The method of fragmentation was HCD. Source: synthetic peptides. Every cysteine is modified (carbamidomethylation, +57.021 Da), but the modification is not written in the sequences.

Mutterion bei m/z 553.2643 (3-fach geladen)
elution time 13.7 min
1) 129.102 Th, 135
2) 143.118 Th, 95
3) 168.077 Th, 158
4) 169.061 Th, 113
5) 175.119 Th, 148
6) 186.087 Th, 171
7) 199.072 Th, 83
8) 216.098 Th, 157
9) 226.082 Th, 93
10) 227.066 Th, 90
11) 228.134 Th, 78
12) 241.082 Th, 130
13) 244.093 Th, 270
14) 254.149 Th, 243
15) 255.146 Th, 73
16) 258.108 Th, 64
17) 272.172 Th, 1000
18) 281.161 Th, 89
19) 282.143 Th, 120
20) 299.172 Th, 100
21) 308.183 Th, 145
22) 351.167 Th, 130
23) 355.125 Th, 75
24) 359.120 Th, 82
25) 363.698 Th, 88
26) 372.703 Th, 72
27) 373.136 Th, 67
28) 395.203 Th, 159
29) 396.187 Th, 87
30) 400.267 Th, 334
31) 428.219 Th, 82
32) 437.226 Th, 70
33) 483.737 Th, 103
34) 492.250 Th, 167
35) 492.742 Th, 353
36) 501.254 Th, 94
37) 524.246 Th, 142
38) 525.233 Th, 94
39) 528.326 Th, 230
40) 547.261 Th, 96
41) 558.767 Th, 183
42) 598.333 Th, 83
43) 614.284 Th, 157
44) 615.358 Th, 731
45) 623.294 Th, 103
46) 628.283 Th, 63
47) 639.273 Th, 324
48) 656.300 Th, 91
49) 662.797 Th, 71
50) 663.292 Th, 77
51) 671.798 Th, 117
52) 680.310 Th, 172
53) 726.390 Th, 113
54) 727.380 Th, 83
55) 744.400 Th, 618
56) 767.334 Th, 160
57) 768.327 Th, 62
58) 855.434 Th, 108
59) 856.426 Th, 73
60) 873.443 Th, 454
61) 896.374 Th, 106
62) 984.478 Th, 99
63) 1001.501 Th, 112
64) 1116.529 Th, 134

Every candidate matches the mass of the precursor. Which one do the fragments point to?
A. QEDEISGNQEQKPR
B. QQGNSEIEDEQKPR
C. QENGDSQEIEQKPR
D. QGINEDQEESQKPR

Answer D: QGINEDQEESQKPR.

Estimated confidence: 99%
Explained peaks: {"168.077": "b2-H2O+", "169.061": "b2-NH3+", "175.119": "y1+", "186.087": "b2+", "216.098": "int(SQ)", "226.082": "int(NE-H2O)", "228.134": "int(IN)", "244.093": "int(NE)", "255.146": "y2-NH3+", "258.108": "int(QE)", "272.172": "y2+", "281.161": "b3-H2O+", "282.143": "b3-NH3+", "299.172": "b3+", "308.183": "y5++", "355.125": "int(EDQ-H2O)", "359.120": "int(NED)", "363.698": "y6-H2O++", "372.703": "y6++", "373.136": "int(EDQ)", "395.203": "b4-H2O+", "396.187": "b4-NH3+", "400.267": "y3+", "428.219": "y7-H2O++", "437.226": "y7++", "492.250": "y8-H2O++", "492.742": "y8-NH3++", "501.254": "y8++", "524.246": "b5-H2O+", "525.233": "b5-NH3+", "528.326": "y4+", "547.261": "precursor-H2O+++", "558.767": "y9++", "598.333": "y5-NH3+", "614.284": "y10-H2O++", "615.358": "y5+", "623.294": "y10++", "639.273": "b6-H2O+", "671.798": "y11-NH3++", "680.310": "y11++", "726.390": "y6-H2O+", "727.380": "y6-NH3+", "744.400": "y6+", "767.334": "b7-H2O+", "855.434": "y7-H2O+", "873.443": "y7+", "896.374": "b8-H2O+", "984.478": "y8-NH3+", "1001.501": "y8+", "1116.529": "y9+"}